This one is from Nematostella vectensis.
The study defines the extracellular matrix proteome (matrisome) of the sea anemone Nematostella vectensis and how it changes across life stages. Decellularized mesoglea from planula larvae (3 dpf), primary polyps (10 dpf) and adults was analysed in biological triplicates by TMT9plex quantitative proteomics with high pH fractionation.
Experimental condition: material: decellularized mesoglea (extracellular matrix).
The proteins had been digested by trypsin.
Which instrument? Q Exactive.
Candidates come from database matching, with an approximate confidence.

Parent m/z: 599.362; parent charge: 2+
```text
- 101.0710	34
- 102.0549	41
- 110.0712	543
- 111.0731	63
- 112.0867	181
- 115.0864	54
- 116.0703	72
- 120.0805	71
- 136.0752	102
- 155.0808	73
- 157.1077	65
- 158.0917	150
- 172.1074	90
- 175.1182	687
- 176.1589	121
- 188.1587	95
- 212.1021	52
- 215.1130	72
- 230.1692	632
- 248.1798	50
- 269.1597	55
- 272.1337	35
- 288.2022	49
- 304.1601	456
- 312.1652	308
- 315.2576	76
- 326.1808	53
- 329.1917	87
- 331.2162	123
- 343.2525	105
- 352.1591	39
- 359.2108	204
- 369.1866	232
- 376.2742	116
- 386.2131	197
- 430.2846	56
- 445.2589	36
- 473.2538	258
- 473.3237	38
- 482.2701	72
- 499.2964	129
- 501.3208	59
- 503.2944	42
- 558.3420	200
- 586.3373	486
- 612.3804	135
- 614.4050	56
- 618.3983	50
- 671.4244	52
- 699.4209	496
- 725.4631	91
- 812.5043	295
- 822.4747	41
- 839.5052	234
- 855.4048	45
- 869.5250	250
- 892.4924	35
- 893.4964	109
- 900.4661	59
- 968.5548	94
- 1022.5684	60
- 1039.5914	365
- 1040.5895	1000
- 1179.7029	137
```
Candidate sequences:
1. (+229.16)-ENIILGPGR, high, 99%
Monoisotopic mass: 1196.7080 Da
Explained intensity: 57%
Bonds covered: 7 of 8
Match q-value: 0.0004
Protein: Acyl-CoA dehydrogenase family member 10 (NEMVEDRAFT_v1g102677, A7S305)
Neutral mass: 1196.709 Da
Identified fragments:
```text
- 101.0710	34 (none)
- 102.0549	41 (E immonium)
- 110.0712	543 (none)
- 111.0731	63 (none)
- 112.0867	181 (R-NH3 immonium)
- 115.0864	54 (none)
- 116.0703	72 (none)
- 120.0805	71 (none)
- 136.0752	102 (none)
- 155.0808	73 (internal GP)
- 157.1077	65 (y1-H2O)
- 158.0917	150 (y1-NH3)
- 172.1074	90 (none)
- 175.1182	687 (y1)
- 176.1589	121 (none)
- 188.1587	95 (none)
- 212.1021	52 (internal GPG)
- 215.1130	72 (y2-NH3)
- 230.1692	632 (whole tag)
- 248.1798	50 (none)
- 269.1597	55 (none)
- 272.1337	35 (none)
- 288.2022	49 (none)
- 304.1601	456 (none)
- 312.1652	308 (y3-NH3)
- 315.2576	76 (none)
- 326.1808	53 (none)
- 329.1917	87 (y3)
- 331.2162	123 (a1)
- 343.2525	105 (none)
- 352.1591	39 (none)
- 359.2108	204 (b1)
- 369.1866	232 (y4-NH3)
- 376.2742	116 (none)
- 386.2131	197 (y4)
- 430.2846	56 (none)
- 445.2589	36 (a2)
- 473.2538	258 (b2)
- 473.3237	38 (none)
- 482.2701	72 (y5-NH3)
- 499.2964	129 (y5)
- 501.3208	59 (none)
- 503.2944	42 (none)
- 558.3420	200 (a3)
- 586.3373	486 (b3)
- 612.3804	135 (y6)
- 614.4050	56 (none)
- 618.3983	50 (none)
- 671.4244	52 (a4)
- 699.4209	496 (b4)
- 725.4631	91 (y7)
- 812.5043	295 (b5)
- 822.4747	41 (y8-NH3)
- 839.5052	234 (y8)
- 855.4048	45 (none)
- 869.5250	250 (b6)
- 892.4924	35 (none)
- 893.4964	109 (none)
- 900.4661	59 (none)
- 968.5548	94 (none)
- 1022.5684	60 (none)
- 1039.5914	365 (none)
- 1040.5895	1000 (none)
- 1179.7029	137 (none)
```